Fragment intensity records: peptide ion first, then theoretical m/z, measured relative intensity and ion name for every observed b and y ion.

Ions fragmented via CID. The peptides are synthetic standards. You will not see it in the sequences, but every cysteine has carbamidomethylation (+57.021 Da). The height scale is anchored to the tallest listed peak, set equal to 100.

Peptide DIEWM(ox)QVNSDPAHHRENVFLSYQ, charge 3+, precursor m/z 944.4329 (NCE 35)
310.140  8 <y2+>
358.161  7 <b3+>
397.172  6 <y3+>
510.256  5 <y4+>
544.240  6 <b4+>
578.293  1 <y9++>
657.324  10 <y5+>
691.276  9 <b5+>
715.352  6 <y11++>
750.871  22 <y12++>
756.393  4 <y6+>
770.330  5 <b13++>
799.397  78 <y13++>
819.334  21 <b6+>
870.436  8 <y7+>
900.427  27 <y15++>
916.910  25 <b15++>
918.403  23 <b7+>
957.448  27 <y16++>
981.432  7 <b16++>
999.478  4 <y8+>
1006.982  21 <y17++>
1032.446  4 <b8+>
1038.453  8 <b17++>
1071.012  38 <y18++>
1087.987  34 <b18++>
1119.478  4 <b9+>
1144.529  98 <y19++>
1155.579  9 <y9+>
1161.521  37 <b19++>
1218.063  100 <b20++>
1234.505  12 <b10+>
1237.569  77 <y20++>
1261.579  63 <b21++>
1292.638  6 <y10+>
1302.090  42 <y21++>
1331.557  1 <b11+>
1343.111  98 <b22++>
1358.632  1 <y22++>
1402.594  1 <b12+>
1429.697  1 <y11+>
1500.734  2 <y12+>
1539.653  1 <b13+>
1597.787  3 <y13+>
1676.712  1 <b14+>
1712.814  1 <y14+>
1799.846  1 <y15+>
1913.889  1 <y16+>

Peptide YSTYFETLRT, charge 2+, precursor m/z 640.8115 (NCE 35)
251.103  7 <b2+>
276.167  10 <y2+>
310.174  1 <y5++>
352.150  2 <b3+>
383.708  1 <y6++>
389.251  8 <y3+>
465.240  1 <y7++>
490.298  21 <y4+>
515.214  10 <b4+>
515.764  10 <y8++>
559.280  3 <y9++>
581.282  100 <b9++>
619.341  32 <y5+>
662.282  5 <b5+>
766.409  63 <y6+>
791.325  6 <b6+>
892.372  2 <b7+>
929.473  22 <y7+>
1005.456  6 <b8+>
1030.520  32 <y8+>
1117.552  4 <y9+>
1161.557  5 <b9+>

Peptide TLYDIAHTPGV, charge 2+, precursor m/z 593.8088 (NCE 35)
175.108  1 <y2+>
215.139  31 <b2+>
272.160  25 <y3+>
373.208  11 <y4+>
378.202  11 <b3+>
405.211  1 <y8++>
458.232  4 <b8++>
486.743  65 <y9++>
493.229  17 <b4+>
510.267  21 <y5+>
535.269  83 <b10++>
543.285  13 <y10++>
581.304  56 <y6+>
606.313  10 <b5+>
677.350  9 <b6+>
694.388  13 <y7+>
809.415  37 <y8+>
814.409  12 <b7+>
915.457  38 <b8+>
972.479  100 <y9+>
1012.510  1 <b9+>
1069.531  8 <b10+>
1085.563  1 <y10+>

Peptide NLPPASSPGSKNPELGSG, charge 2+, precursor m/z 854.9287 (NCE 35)
325.187  1 <b3+>
333.177  1 <y4+>
422.240  1 <b4+>
462.219  1 <y5+>
473.235  1 <y10++>
493.277  1 <b5+>
559.272  2 <y6+>
565.278  6 <y12++>
575.796  1 <b12++>
580.309  1 <b6+>
624.323  1 <b13++>
644.312  1 <y14++>
667.341  3 <b7+>
673.315  1 <y7+>
688.844  1 <b14++>
741.365  100 <y16++>
745.386  7 <b15++>
764.394  1 <b8+>
773.897  2 <b16++>
797.907  2 <y17++>
801.410  1 <y8+>
817.413  4 <b17++>
821.415  1 <b9+>
888.442  1 <y9+>
908.447  1 <b10+>
945.464  1 <y10+>
1036.542  1 <b11+>
1042.516  5 <y11+>
1129.548  2 <y12+>
1150.585  2 <b12+>
1216.580  1 <y13+>
1247.638  1 <b13+>
1287.618  1 <y14+>
1376.680  1 <b14+>
1384.670  1 <y15+>
1481.723  2 <y16+>
1489.765  1 <b15+>

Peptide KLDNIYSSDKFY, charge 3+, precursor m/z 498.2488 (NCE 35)
179.110  1 <b3++>
182.081  27 <y1+>
229.126  1 <y3++>
236.132  1 <b4++>
242.186  1 <b2+>
286.639  1 <y4++>
292.674  7 <b5++>
329.150  4 <y2+>
330.155  9 <y5++>
357.213  1 <b3+>
374.205  71 <b6++>
417.721  22 <b7++>
455.203  42 <y7++>
457.245  5 <y3+>
461.237  5 <b8++>
471.256  20 <b4+>
511.745  2 <y8++>
518.751  2 <b9++>
572.271  15 <y4+>
582.798  8 <b10++>
584.340  100 <b5+>
626.280  2 <y10++>
656.333  92 <b11++>
659.304  27 <y5+>
682.822  4 <y11++>
746.336  88 <y6+>
747.404  55 <b6+>
834.436  4 <b7+>
909.399  9 <y7+>
921.468  1 <b8+>
1022.483  1 <y8+>
1036.495  1 <b9+>
1136.526  1 <y9+>
1164.589  1 <b10+>

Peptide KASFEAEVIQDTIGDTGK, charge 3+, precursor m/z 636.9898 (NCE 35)
200.139  1 <b2+>
204.134  4 <y2+>
239.119  1 <y5++>
282.145  3 <b5++>
287.171  2 <b3+>
305.182  11 <y3+>
317.663  2 <b6++>
346.185  4 <y7++>
382.185  4 <b7++>
403.698  5 <y8++>
420.209  38 <y4+>
431.719  20 <b8++>
434.240  3 <b4+>
467.727  34 <y9++>
477.230  100 <y5+>
488.261  57 <b9++>
524.269  34 <y10++>
552.290  40 <b10++>
563.282  10 <b5+>
573.804  16 <y11++>
590.314  32 <y6+>
609.804  38 <b11++>
634.320  1 <b6+>
660.328  61 <b12++>
691.362  21 <y7+>
716.870  34 <b13++>
738.365  1 <y14++>
745.380  37 <b14++>
763.362  20 <b7+>
802.894  18 <b15++>
806.389  53 <y8+>
811.899  4 <y15++>
853.418  23 <b16++>
855.415  5 <y16++>
862.430  89 <b8+>
881.928  8 <b17++>
890.934  2 <y17++>
934.448  51 <y9+>
975.515  27 <b9+>
1047.532  8 <y10+>
1103.573  5 <b10+>
1146.600  4 <y11+>
1218.600  1 <b11+>

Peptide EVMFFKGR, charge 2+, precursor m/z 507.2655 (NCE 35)
175.119  6 <y1+>
229.118  24 <b2+>
232.140  21 <y2+>
254.156  1 <y4++>
327.690  11 <y5++>
360.159  40 <b3+>
360.235  40 <y3+>
393.210  100 <y6++>
420.210  1 <b7++>
442.744  34 <y7++>
654.296  81 <b5+>
654.372  81 <y5+>
785.413  75 <y6+>
839.412  5 <b7+>
884.481  2 <y7+>